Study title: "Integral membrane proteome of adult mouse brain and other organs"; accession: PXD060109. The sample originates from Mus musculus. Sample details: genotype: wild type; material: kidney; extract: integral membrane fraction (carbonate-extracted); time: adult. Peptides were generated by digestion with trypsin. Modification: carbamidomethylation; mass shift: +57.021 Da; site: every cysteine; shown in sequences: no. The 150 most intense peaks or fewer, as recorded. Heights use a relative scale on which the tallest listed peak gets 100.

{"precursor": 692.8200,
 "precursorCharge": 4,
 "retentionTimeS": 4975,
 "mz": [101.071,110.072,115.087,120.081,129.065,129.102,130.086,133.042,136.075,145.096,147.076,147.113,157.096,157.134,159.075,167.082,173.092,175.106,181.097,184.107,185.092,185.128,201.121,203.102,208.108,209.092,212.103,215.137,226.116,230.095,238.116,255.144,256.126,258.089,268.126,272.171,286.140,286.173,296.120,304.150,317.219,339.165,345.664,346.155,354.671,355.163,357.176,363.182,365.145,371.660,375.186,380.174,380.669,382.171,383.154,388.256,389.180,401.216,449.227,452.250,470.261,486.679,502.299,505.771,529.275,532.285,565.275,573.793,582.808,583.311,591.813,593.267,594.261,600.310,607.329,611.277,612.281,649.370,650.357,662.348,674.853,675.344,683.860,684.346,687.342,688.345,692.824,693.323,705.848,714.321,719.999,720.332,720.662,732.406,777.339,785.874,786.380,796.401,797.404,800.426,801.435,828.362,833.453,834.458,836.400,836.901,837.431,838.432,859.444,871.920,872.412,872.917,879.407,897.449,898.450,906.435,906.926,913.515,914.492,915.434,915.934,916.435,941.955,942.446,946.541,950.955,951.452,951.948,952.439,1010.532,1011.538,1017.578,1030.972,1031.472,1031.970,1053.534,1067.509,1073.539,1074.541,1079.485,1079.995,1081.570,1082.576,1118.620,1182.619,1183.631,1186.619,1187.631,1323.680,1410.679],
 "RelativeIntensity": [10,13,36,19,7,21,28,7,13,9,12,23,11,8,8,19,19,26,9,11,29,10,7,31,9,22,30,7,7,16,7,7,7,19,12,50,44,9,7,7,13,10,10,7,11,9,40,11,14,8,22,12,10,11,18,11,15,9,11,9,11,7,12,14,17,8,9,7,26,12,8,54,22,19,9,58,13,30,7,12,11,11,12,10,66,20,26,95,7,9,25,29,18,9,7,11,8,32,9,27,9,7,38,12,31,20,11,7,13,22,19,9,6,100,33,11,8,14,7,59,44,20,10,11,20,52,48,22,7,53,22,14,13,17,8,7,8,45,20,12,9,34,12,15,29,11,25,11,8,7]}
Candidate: QPSSPNPCASATCSHLCLLSAQEPR
Certainty: very high
Modifications: only the fixed ones; Formula: C112H182N36O40S3; Mass error: +1.2 ppm; Share of listed intensity explained: 40%; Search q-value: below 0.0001; From protein: Low-density lipoprotein receptor-related protein 2 (Lrp2, A2ARV4); Neutral mass: 2767.251 Da; Order not fixed by the main ion series: Q1-P2, S3-N6, C13-S14, P24-R25
Peak assignments: 687.342: y_6; 915.434: y_16^2; 611.277: b_6; 593.267: b_6-H2O; 950.955: y_17^2; 272.171: y_2; 951.452: y_17^2 M+1; 1073.539: y_9; 915.934: y_16^2 M+1; 836.400: y_14^2; 720.332: y_19^3 M+1; 800.426: y_7; 692.824: prec^4; 719.999: y_19^3; 1186.619: y_10; 951.948: y_17^2 M+2; 871.920: y_15^2; 209.092: b_2-NH3; 916.435: y_16^2 M+2; 836.901: y_14^2 M+1; 1074.541: y_9 M+1; 688.345: y_6 M+1; 600.310: y_5; 720.662: y_19^3 M+2; 383.154: b_4-NH3; 1031.472: y_18^2 M+1; 529.275: y_4; 913.515: y_8; 1030.972: y_18^2; 110.072: imm. H; 612.281: b_6 M+1; 662.348: y_11^2; 1079.485: y_19^2; 1187.631: y_10 M+1; 382.171: b_4-H2O; 785.874: y_13^2; 906.435: y_16-H2O^2; 941.955: y_17-H2O^2; 101.071: a_1; 801.435: y_7 M+1; 208.108: b_2-H2O; 1079.995: y_19^2 M+1; 401.216: y_3; 355.163: internal QEP; 1031.970: y_18^2 M+2; 1323.680: y_11; 786.380: y_13^2 M+1; 255.144: y_2-NH3; 133.042: imm. C(cam); 296.120: b_3-NH3; 226.116: b_2
Likely also present: TTTALTM(ox)FNAGIK, charge 2, m/z 692.86; its peaks: 147.113: y_1; 203.102: b_2; 304.150: b_3; 317.219: y_3; 375.186: b_4; 388.256: y_4; 502.299: y_5; 649.370: y_6; 796.401: y_7; 897.449: y_8; 1010.532: y_9; 1081.570: y_10; 1182.619: y_11